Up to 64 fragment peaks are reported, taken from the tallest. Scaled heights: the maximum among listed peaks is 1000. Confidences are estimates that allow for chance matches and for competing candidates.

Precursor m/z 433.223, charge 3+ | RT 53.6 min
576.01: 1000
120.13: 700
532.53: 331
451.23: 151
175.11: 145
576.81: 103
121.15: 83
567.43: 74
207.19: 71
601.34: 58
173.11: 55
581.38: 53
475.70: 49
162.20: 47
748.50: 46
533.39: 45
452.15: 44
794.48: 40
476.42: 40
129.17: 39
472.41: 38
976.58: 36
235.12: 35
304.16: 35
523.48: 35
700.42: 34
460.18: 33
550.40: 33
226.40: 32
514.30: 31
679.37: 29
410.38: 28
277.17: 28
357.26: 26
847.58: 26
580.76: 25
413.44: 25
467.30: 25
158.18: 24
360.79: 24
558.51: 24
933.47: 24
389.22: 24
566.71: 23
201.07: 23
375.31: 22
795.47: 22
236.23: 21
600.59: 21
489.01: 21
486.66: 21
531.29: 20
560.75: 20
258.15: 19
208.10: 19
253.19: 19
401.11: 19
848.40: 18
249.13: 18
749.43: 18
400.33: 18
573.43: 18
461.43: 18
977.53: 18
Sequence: FSLRDEVFER
Confidence: 0.99
Modifications: none
Calculated mass: 1296.6463 Da
Share of listed intensity explained: 66%
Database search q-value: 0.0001
Observed mass: 1296.647 Da
Stretches of unproven order: none
Peak assignments: 120.13 [immonium F] | 175.11 [y1] | 207.19 [a2] | 235.12 [b2] | 304.16 [y2] | 451.23 [y3] | 452.15 [y3 isotope] | 475.70 [y7 2+] | 532.53 [y8 2+] | 550.40 [y4] | 576.01 [y9 2+] | 601.34 [b5-H2O] | 679.37 [y5] | 748.50 [b6] | 749.43 [b6 isotope] | 794.48 [y6] | 795.47 [y6 isotope] | 933.47 [y7-NH3]

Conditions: Derived from Methylorubrum extorquens PA1. Experimental condition: strain: PA1; material: bacterial cells; setting: in planta (Arabidopsis thaliana phyllosphere). Proteins were cut into peptides with trypsin. Acquisition details: instrument Orbitrap Fusion, fragmentation HCD. Fragments were measured at unit resolution, so match them within 0.5 m/z.